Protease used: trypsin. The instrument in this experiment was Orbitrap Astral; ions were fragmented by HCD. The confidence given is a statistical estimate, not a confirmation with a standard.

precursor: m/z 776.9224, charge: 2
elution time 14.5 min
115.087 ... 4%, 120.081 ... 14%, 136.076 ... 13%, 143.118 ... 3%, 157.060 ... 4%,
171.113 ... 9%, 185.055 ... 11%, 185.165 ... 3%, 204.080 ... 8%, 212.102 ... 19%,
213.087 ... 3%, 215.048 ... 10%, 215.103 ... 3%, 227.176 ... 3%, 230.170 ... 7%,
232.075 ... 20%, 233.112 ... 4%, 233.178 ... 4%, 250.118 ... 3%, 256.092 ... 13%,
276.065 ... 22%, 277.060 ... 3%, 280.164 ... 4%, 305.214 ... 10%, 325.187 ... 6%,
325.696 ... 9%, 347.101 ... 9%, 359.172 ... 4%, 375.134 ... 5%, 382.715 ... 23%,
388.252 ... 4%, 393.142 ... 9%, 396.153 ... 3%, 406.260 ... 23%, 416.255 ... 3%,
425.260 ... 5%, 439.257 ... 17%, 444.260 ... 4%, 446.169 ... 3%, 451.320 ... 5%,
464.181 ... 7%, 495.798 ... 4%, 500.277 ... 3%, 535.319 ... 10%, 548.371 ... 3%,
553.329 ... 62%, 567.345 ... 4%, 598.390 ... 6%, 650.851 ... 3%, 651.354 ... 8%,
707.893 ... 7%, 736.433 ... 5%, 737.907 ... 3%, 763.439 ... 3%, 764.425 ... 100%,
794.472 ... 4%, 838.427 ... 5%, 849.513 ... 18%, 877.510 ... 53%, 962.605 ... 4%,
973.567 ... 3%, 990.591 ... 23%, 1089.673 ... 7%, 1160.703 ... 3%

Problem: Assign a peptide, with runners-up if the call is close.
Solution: [+304.2071]-TFPNLLVAC[+57.0215]DV
Assignment confidence: almost certain

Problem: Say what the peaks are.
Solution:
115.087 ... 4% ?, 120.081 ... 14% imm(F), 136.076 ... 13% ?, 143.118 ... 3% int. VA-CO, 157.060 ... 4% ?,
171.113 ... 9% int. VA, 185.055 ... 11% ?, 185.165 ... 3% ?, 204.080 ... 8% int. AC[+57.0215]-CO, 212.102 ... 19% int. PN,
213.087 ... 3% ?, 215.048 ... 10% ?, 215.103 ... 3% y2-H2O, 227.176 ... 3% int. LL, 230.170 ... 7% ?,
232.075 ... 20% int. AC[+57.0215], 233.112 ... 4% y2, 233.178 ... 4% ?, 250.118 ... 3% ?, 256.092 ... 13% ?,
276.065 ... 22% int. C[+57.0215]D, 277.060 ... 3% ?, 280.164 ... 4% ?, 305.214 ... 10% intact tag, 325.187 ... 6% int. PNL,
325.696 ... 9% ?, 347.101 ... 9% int. AC[+57.0215]D, 359.172 ... 4% int. FPN, 375.134 ... 5% y3-H2O, 382.715 ... 23% ?,
388.252 ... 4% ?, 393.142 ... 9% y3, 396.153 ... 3% ?, 406.260 ... 23% b1, 416.255 ... 3% ?,
425.260 ... 5% ?, 439.257 ... 17% ?, 444.260 ... 4% ?, 446.169 ... 3% y4-H2O, 451.320 ... 5% ?,
464.181 ... 7% y4, 495.798 ... 4% ?, 500.277 ... 3% ?, 535.319 ... 10% b2-H2O, 548.371 ... 3% ?,
553.329 ... 62% b2, 567.345 ... 4% ?, 598.390 ... 6% ?, 650.851 ... 3% ?, 651.354 ... 8% ?,
707.893 ... 7% ?, 736.433 ... 5% a4, 737.907 ... 3% ?, 763.439 ... 3% ?, 764.425 ... 100% b4,
794.472 ... 4% ?, 838.427 ... 5% ?, 849.513 ... 18% a5, 877.510 ... 53% b5, 962.605 ... 4% ?,
973.567 ... 3% b6-NH3, 990.591 ... 23% b6, 1089.673 ... 7% b7, 1160.703 ... 3% b8

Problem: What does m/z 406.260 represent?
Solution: The peak at m/z 406.260 belongs to b1, i.e. the first residue (T), charge 1+.

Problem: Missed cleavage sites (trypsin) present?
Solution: None present.